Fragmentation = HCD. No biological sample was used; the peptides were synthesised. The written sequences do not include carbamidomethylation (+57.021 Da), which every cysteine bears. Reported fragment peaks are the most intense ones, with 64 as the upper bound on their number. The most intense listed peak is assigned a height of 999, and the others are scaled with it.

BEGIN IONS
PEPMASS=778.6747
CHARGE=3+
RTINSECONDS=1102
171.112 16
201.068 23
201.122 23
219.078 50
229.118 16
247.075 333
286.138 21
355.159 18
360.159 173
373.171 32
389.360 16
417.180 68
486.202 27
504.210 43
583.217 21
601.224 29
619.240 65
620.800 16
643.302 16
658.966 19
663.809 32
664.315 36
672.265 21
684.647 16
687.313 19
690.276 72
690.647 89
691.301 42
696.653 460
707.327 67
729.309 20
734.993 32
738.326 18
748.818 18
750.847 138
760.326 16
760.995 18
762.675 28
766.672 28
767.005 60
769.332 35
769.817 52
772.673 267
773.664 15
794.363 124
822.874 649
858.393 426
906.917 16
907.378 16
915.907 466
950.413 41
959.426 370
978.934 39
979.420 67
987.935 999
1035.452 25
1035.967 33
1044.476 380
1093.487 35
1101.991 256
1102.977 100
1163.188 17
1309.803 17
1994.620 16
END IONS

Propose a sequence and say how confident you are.
1) MDLGSDAGSSSSSSRASSQSNSTK 99%

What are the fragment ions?
171.112 is int. LG, 201.122 is int. DL-28, 219.078 is a2, 229.118 is int. DL, 247.075 is b2, 286.138 is int. DLG, 360.159 is b3, 373.171 is int. DLGS, 417.180 is b4, 486.202 is b5-18, 504.210 is b5, 601.224 is b6-18, 619.240 is b6, 663.809 is y13^2, 664.315 is y13^2 13C, 672.265 is b7-18, 690.276 is b7, 696.653 is y22^3, 707.327 is y14^2, 734.993 is y23^3, 748.818 is b16^2, 750.847 is y15^2, 772.673 is precursor-18^3, 794.363 is y16^2, 822.874 is y17^2, 858.393 is y18^2, 915.907 is y19^2, 950.413 is y20-18^2, 959.426 is y20^2, 978.934 is y21-18^2, 979.420 is y21-17^2, 987.935 is y21^2, 1035.967 is y22-17^2, 1044.476 is y22^2, 1101.991 is y23^2